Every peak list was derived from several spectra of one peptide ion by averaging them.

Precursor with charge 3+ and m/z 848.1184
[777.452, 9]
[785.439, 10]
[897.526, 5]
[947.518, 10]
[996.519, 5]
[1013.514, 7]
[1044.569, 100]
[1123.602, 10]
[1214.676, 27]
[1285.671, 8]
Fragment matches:
- y15-17^2, 785.439
- y8, 947.518
- b10-17, 996.519
- b10, 1013.514
- y9, 1044.569
- y11, 1214.676
Match: SMNVPTVNLGMALGLPAVTETWIK - weak

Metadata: Species sampled: Escherichia coli. How were the ions fragmented? By HCD.